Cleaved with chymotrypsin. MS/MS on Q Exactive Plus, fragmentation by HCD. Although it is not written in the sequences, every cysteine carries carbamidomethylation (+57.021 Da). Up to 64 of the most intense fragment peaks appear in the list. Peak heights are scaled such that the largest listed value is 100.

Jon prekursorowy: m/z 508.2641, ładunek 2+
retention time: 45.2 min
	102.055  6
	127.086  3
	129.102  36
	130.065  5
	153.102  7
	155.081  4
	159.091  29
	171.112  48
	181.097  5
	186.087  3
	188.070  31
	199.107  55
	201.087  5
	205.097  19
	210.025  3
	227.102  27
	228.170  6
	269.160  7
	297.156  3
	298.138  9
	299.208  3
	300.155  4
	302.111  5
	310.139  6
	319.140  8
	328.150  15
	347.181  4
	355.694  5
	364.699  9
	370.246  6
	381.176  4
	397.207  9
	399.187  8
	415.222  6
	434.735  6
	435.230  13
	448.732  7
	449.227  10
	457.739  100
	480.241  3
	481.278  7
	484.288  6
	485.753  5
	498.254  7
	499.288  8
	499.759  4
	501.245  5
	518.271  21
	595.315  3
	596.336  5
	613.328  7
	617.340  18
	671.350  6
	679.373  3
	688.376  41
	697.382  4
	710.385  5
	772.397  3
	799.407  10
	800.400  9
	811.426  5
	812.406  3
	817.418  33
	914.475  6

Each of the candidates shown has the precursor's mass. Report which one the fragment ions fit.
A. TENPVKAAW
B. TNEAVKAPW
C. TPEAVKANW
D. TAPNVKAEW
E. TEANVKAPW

Best fit: C

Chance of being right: 99%
What each peak is:
102.055,E immonium
159.091,W immonium
171.112,a2
181.097,b2-18
186.087,int AN
199.107,b2
201.087,int EA
205.097,y1
227.102,int PE
228.170,int VK
298.138,int PEA
299.208,int AVK
300.155,a3
302.111,y2-17
310.139,b3-18
319.140,y2
328.150,b3
370.246,int AVKA
381.176,b4-18
397.207,int PEAV
399.187,b4
448.732,y8-18^2
449.227,y8-17^2
457.739,y8^2
480.241,b5-18
498.254,b5
501.245,y4-17
518.271,y4
596.336,int PEAVKA
617.340,y5
671.350,y6-17
679.373,b7-18
688.376,y6
697.382,b7
799.407,y7-18
811.426,b8
817.418,y7
914.475,y8